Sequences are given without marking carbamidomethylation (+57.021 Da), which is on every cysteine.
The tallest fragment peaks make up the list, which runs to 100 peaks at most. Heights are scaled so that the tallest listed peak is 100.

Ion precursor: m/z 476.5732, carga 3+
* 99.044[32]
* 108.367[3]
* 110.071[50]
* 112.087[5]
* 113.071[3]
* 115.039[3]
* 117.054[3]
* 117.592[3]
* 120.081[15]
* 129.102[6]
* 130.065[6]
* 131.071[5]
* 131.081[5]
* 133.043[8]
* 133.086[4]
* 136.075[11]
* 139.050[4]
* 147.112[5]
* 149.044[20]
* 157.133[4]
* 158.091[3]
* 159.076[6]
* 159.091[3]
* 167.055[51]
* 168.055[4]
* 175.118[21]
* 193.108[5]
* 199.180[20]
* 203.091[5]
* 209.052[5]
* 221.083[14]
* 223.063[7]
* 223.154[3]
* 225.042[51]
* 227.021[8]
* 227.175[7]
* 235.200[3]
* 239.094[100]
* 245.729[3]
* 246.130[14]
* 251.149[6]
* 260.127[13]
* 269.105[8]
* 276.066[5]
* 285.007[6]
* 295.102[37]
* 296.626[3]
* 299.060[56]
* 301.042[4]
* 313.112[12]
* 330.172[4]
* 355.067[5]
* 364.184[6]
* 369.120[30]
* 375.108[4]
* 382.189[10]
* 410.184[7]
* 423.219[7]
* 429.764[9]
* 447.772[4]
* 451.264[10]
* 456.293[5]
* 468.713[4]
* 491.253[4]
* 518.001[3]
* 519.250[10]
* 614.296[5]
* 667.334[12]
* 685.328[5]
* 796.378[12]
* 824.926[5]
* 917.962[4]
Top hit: HMLHLETDLYR (very high, 99%)
Chemical formula: C63H98N18O18S
Calculated monoisotopic mass: 1426.7027 Da
Precursor error: -3.5 ppm
Intensity explained: 20%
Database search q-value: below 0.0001
Source protein: Outer membrane protein (NITMOv2_2533, A0A0K2GDC3)
Location: 80-90
Protein's organism: Nitrospira moscoviensis
Explained peaks:
- 110.07: immonium H
- 112.09: immonium R-NH3
- 136.08: immonium Y
- 158.09: y1-NH3
- 175.12: y1
- 260.13: b4++
- 269.11: b2
- 382.19: b3
- 451.26: y3
- 491.25: a4
- 519.25: b4
- 667.33: y5
- 796.38: y6

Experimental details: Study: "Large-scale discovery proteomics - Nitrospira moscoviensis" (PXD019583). Sampled organism(s): Nitrospira moscoviensis. Recorded for this sample: run type: fraction series; strain: M-1; genome: NZ_CP011801.1; material: cells; medium: NOB mineral salts medium with nitrite; setting: membrane bioreactor, steady state; extract: soluble protein fraction, high pH reversed-phase fractionated; fraction: high pH fraction 8. Protein cleavage by trypsin. Acquired on Q Exactive.